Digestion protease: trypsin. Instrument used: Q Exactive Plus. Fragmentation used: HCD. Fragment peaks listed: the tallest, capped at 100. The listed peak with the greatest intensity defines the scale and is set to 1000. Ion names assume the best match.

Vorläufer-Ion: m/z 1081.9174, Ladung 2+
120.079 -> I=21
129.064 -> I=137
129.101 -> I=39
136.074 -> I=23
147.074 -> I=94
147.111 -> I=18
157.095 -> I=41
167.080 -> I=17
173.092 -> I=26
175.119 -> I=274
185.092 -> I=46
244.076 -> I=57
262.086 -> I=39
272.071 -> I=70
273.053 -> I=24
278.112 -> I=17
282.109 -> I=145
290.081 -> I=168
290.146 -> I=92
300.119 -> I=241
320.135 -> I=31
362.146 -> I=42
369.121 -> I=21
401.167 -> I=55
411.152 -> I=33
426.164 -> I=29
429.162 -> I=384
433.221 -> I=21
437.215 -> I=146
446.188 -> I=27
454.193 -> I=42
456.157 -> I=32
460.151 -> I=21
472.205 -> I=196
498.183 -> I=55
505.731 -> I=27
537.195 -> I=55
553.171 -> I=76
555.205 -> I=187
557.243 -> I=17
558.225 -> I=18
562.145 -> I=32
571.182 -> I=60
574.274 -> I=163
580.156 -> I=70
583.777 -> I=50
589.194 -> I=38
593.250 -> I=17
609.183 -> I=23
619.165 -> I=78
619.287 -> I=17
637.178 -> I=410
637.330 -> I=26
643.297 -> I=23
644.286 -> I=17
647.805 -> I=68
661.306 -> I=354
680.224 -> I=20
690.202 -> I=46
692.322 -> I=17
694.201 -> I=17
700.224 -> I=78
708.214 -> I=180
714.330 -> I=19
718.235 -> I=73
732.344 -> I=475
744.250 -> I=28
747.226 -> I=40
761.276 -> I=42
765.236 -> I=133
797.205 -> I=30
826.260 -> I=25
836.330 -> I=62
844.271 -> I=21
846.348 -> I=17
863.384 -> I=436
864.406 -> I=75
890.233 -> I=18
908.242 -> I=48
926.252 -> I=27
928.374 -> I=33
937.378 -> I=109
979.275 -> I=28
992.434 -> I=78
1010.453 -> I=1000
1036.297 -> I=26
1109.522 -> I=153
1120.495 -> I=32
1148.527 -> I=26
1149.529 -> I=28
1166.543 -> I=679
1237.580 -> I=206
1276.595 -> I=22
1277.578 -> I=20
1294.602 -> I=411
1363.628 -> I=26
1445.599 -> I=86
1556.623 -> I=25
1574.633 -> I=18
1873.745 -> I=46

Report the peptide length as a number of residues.
The peptide is 19 residues long.

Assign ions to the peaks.
1010.453 [y8], 1166.543 [y10], 732.344 [y6], 863.384 [y7], 1294.602 [y12], 637.178 [int PSDEC[Trioxidation]G], 429.162 [int PSDE], 661.306 [y5], 175.119 [y1], 300.119 [int PSD], 1237.580 [y11], 290.081 [b2], 574.274 [y4], 1109.522 [y9], 437.215 [y3], 282.109 [int PSD-H2O], 937.378 [y17 2+], 290.146 [y2], 1445.599 [y13], 992.434 [y8-H2O], 700.224 [b6-H2O], 718.235 [b6], 272.071 [b2-H2O], 580.156 [int PSDEC[Trioxidation]], 647.805 [y12 2+], 836.330 [y15-H2O 2+], 571.182 [b5-H2O], 583.777 [y10 2+], 908.242 [b8-H2O], 1873.745 [y17], 185.092 [int PS], 262.086 [a2], 589.194 [b5], 928.374 [y17-H2O 2+], 456.157 [b4-H2O], 1149.529 [y10-H2O 13C], 979.275 [b9-H2O], 926.252 [b8], 1148.527 [y10-H2O], 1036.297 [b10-H2O], 1556.623 [y14-H2O], 643.297 [y5-H2O], 1276.595 [y12-H2O], 460.151 [int C[Carbamidomethyl]PSD], 369.121 [b3-H2O], 120.079 [imm. F], 1277.578 [y12-NH3], 714.330 [y6-H2O], 1574.633 [y14], 644.286 [y5-NH3], 557.243 [y4-NH3]

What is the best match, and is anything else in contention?
#1 EC[Carbamidomethyl]PSDEC[Trioxidation]GAGVFMASHFDR - good, 90%

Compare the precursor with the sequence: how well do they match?
A theoretical m/z of 1081.9142 puts the error at +2.9 ppm.

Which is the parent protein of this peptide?
Ubiquitin-ribosomal protein eS31 fusion protein (RPS27A, P62979), residues 120 to 138.

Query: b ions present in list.
b2, b5, b6 and b8.

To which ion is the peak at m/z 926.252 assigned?
The m/z 926.252 peak is b8, meaning the first 8 residues (ECPSDECG), charge 1+.